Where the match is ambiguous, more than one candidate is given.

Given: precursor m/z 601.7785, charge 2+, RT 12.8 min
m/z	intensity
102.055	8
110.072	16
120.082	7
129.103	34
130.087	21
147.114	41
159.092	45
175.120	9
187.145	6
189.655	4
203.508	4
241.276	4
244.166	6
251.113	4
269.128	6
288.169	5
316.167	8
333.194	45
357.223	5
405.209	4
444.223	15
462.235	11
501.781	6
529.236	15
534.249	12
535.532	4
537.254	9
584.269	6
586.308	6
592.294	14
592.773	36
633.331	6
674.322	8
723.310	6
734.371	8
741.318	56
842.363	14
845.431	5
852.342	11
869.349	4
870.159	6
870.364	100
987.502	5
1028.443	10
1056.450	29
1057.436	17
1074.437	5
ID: ERENPDEWK
Est. probability: 0.99
Calculated mass: 1201.5364 Da
Precursor error: +5.1 ppm
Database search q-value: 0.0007
Source protein: 30S ribosomal protein S1 (C3Y92_12240, A0A4P6HRL5)
Neutral mass: 1201.542 Da
Order taken from the database: R2-N4, P5-D6
Peak identities: 102.06 (a1), 129.10 (y1-H2O), 130.09 (y1-NH3), 147.11 (y1), 159.09 (immonium W), 269.13 (b2-NH3), 316.17 (y2-NH3), 333.19 (y2), 444.22 (y3-H2O), 462.24 (y3), 529.24 (b4), 537.25 (y8²⁺), 592.77 (precursor-H2O²⁺), 674.32 (y5), 723.31 (b6-H2O), 741.32 (b6), 842.36 (a7), 852.34 (b7-H2O), 870.36 (b7), 1028.44 (a8), 1056.45 (b8)

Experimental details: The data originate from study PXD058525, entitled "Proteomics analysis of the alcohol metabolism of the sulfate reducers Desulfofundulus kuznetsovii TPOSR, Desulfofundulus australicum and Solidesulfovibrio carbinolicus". Recorded for this sample: material: cells; genotype: wild type; treatment: electron donor: methanol; dose: 20 mM; medium: sulfate basal medium with cobalt and vitamin B12; time: mid-exponential phase. The proteins were cleaved with trypsin. Recorded with HCD fragmentation (instrument: Orbitrap Exploris 480).